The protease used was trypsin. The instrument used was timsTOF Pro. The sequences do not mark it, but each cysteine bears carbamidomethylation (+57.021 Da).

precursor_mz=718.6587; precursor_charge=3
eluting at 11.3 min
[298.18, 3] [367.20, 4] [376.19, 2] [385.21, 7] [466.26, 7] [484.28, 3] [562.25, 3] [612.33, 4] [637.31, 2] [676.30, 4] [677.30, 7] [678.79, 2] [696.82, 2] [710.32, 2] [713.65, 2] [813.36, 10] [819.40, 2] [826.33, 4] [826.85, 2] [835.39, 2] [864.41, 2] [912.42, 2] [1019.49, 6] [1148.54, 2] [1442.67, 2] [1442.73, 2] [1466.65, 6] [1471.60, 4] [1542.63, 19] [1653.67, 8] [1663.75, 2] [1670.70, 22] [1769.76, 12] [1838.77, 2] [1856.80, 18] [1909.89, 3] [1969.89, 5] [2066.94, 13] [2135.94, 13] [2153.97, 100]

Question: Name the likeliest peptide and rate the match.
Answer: SPLSVQADEADEVHNADNSR
Confidence: 99%

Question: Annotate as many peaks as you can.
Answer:
y(3): 376.19
y(5): 562.25
y(6): 676.30
y(7): 813.36
y(8): 912.42
y(12)++: 678.79
y(13): 1471.60
y(14): 1542.63
y(15): 1670.70
y(16): 1769.76
y(17): 1856.80
y(18): 1969.89
y(19): 2066.94
b(3): 298.18
b(4): 385.21
b(5): 484.28
b(6): 612.33
b(16): 1663.75
y(15)-NH3: 1653.67
y(15)-H2O++: 826.85
y(17)-H2O: 1838.77
b(4)-H2O: 367.20
b(5)-H2O: 466.26
prec: 2153.97

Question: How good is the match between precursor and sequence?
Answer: Error in ppm: -3.6 (calculated m/z 718.6613).

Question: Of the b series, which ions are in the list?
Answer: b3, b4, b5, b6 and b16.